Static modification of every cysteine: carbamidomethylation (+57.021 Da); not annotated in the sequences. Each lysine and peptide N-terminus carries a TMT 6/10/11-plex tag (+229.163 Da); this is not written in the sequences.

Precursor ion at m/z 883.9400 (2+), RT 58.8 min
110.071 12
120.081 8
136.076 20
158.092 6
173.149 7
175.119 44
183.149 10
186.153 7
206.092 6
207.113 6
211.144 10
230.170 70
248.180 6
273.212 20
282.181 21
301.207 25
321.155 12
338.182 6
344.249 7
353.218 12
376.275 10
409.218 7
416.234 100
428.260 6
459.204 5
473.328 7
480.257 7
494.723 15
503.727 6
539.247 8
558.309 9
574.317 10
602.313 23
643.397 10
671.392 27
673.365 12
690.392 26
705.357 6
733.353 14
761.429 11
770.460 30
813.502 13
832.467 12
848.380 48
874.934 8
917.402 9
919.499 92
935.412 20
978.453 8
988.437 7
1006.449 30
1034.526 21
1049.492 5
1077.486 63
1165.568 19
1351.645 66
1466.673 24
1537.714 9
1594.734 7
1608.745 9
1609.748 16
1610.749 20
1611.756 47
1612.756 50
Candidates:
  ADWMDSAAPLAAYR | 99%
Theoretical neutral mass: 1765.8660 Da; Precursor mass error: -0.3 ppm; Share of listed intensity explained: 71%; Protein match: Peroxisomal acyl-coenzyme A oxidase 3 (Acox3, Q9EPL9); Neutral mass: 1765.865 Da; Order not shown by the fragments: P9-L10
Annotation:
| m/z | ion |
|---|---|
| 416.234 | b2 |
| 919.499 | y9 |
| 230.170 | whole tag |
| 1351.645 | y12 |
| 1077.486 | b8 |
| 848.380 | b5 |
| 175.119 | y1 |
| 1006.449 | b7 |
| 690.392 | y6 |
| 301.207 | b1 |
| 1466.673 | y13 |
| 602.313 | b3 |
| 282.181 | internal-APL |
| 1034.526 | y10 |
| 136.076 | Imm-Y |
| 273.212 | a1 |
| 935.412 | b6 |
| 1165.568 | y11 |
| 733.353 | b4 |
| 832.467 | y8 |
| 321.155 | y2-NH3 |
| 673.365 | y6-NH3 |
| 353.218 | internal-AAPL |
| 761.429 | y7 |
| 211.144 | internal-PL |
| 183.149 | internal-PL-CO |
| 574.317 | a3 |
| 917.402 | b6-H2O |
| 978.453 | a7 |
| 874.934 | prec-H2O²⁺ |
| 409.218 | y3 |
| 988.437 | b7-H2O |
| 480.257 | y4 |
| 158.092 | y1-NH3 |
| 338.182 | y2 |
| 705.357 | a4 |
| 1049.492 | a8 |

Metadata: The sample was prepared from Mus musculus. The sample: strain: C57BL/6N; sex: male and female mixed in TMT set. Digestion enzyme: trypsin. Acquisition details: instrument Orbitrap Exploris 240, fragmentation HCD.